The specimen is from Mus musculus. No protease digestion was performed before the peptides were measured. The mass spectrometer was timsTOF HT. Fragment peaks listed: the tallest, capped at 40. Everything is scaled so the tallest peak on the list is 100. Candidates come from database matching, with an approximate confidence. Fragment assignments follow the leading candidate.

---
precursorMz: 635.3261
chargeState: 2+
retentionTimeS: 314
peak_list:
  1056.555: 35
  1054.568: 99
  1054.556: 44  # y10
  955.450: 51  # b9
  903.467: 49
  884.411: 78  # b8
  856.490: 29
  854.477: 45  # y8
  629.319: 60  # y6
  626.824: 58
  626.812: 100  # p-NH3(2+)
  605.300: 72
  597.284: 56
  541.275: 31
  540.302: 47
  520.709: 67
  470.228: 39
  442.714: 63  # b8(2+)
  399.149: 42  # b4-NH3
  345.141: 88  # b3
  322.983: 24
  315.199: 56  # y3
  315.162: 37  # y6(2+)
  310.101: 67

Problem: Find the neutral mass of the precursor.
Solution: First m/z − 1.00728, then × 2: 1268.638 Da.

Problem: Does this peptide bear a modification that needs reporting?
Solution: No modification to report.

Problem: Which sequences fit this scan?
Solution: SQEAPKQDAPAK
How sure: confident, 99%